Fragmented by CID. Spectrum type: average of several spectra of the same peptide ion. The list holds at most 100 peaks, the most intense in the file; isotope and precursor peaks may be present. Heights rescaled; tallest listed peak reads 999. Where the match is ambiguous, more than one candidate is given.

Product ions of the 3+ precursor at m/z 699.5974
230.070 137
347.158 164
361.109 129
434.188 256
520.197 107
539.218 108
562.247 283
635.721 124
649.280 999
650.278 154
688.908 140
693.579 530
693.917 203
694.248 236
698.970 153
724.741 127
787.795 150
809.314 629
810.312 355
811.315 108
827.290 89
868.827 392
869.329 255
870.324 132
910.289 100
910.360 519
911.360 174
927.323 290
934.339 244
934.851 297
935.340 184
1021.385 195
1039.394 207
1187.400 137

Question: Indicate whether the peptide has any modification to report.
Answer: Yes, this peptide has carbamidomethylation on C7 and carbamidomethylation on C11.

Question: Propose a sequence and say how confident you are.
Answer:
- DNMYKDC[Carbamidomethyl]METC[Carbamidomethyl]SQSGDR [99%]

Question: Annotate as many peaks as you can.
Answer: [(649.280, "y6"), (809.314, "y7"), (693.579, "p-H2O+++"), (910.360, "y8"), (868.827, "y14++"), (810.312, "y7 iso1"), (934.851, "y15++ iso1"), (927.323, "b7"), (562.247, "y5"), (434.188, "y4"), (869.329, "y14++ iso1"), (934.339, "y15++"), (694.248, "p-H2O+++ iso2"), (1039.394, "y9"), (693.917, "p-H2O+++ iso1"), (1021.385, "y9-H2O"), (935.340, "y15++ iso2"), (911.360, "y8 iso1"), (347.158, "y3"), (650.278, "y6 iso1"), (1187.400, "b9"), (230.070, "b2"), (361.109, "b3"), (724.741, "b11++"), (635.721, "b10-H2O++"), (811.315, "y7 iso2"), (520.197, "y9++"), (910.289, "b7-NH3")]